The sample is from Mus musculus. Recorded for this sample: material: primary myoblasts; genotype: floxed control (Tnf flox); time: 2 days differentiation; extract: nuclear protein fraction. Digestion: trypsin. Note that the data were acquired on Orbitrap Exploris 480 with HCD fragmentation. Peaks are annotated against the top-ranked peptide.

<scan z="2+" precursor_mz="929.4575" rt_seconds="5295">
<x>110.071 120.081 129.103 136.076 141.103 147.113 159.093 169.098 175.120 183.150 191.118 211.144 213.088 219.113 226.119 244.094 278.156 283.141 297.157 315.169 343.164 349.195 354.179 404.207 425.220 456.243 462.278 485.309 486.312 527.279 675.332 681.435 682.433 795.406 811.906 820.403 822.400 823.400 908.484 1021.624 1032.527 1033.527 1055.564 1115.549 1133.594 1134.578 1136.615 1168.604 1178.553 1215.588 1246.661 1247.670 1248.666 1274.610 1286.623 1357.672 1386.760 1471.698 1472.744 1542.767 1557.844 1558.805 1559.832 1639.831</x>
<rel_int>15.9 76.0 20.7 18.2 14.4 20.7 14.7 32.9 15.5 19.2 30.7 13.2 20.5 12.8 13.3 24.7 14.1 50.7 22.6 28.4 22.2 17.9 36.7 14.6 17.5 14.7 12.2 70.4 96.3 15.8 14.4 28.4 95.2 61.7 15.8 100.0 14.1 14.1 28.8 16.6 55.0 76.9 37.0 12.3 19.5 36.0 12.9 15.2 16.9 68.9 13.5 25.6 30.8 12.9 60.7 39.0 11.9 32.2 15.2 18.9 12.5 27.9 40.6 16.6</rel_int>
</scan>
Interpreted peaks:
y1	147.113
y2	278.156
y3	349.195
y4	462.278
y7	795.406
y8	908.484
y9	1055.564
y10	1215.588
y11	1286.623
y12	1357.672
y13	1471.698
y14	1542.767
y15++	820.403
b2	219.113
y1-H2O	129.103
a2	191.118
internal-PAN	283.141
internal-PANA	354.179
imm F	120.081
Suggested sequence: AFPANAAC(+57.02)FLGFEIAMK
How sure: 99%
Other possibilities: nothing close
Precursor error: +2.7 ppm
Organism: Mus musculus
Order not fixed by the main ion series: A1-F2, G11-E13